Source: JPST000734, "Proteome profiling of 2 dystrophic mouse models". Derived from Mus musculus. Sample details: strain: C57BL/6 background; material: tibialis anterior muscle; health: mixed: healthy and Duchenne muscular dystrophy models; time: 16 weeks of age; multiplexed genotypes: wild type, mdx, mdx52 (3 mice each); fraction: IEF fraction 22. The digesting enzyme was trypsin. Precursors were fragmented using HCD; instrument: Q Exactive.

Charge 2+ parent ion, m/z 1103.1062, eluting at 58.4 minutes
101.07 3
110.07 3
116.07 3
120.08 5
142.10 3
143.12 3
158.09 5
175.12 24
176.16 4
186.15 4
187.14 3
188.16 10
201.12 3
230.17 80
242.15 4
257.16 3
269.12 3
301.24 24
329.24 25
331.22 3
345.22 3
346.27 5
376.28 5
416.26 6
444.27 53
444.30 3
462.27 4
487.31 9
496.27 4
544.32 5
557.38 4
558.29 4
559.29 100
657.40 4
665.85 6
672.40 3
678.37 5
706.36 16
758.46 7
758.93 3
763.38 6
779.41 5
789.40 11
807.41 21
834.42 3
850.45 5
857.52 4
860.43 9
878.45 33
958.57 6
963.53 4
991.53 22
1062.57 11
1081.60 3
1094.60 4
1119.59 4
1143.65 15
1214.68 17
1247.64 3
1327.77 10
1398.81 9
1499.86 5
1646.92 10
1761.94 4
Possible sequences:
* [+229.1629]-VDDFTALAGQTVTLQAAVR [99%]
Modifications: a TMT 6/10/11-plex tag on the N-terminus
Molecular formula: C94[13C]4H162N25[15N]O31
Monoisotopic mass: 2204.2004 Da
Mass error: -1.2 ppm
Share of listed intensity explained: 85%
Bond coverage: 17 of 18
Neutral mass: 2204.198 Da
Order taken from the database: A17-V18
Ion assignments: 175.12 (y1), 345.22 (y3), 416.26 (y4), 544.32 (y5), 657.40 (y6), 758.46 (y7), 857.52 (y8), 958.57 (y9), 1143.65 (y11), 1214.68 (y12), 1327.77 (y13), 1398.81 (y14), 1499.86 (y15), 1646.92 (y16), 1761.94 (y17), 329.24 (b1), 444.27 (b2), 559.29 (b3), 706.36 (b4), 807.41 (b5), 878.45 (b6), 991.53 (b7), 1062.57 (b8), 1119.59 (b9), 1247.64 (b10), 158.09 (y1-NH3), 257.16 (y2-NH3), 789.40 (b5-H2O), 860.43 (b6-H2O), 301.24 (a1), 678.37 (a4), 779.41 (a5), 850.45 (a6), 963.53 (a7), 1094.60 (parent-NH3++), 201.12 (int. TV), 242.15 (int. LQ), 101.07 (Imm-Q), 120.08 (Imm-F), 230.17 (tag ion)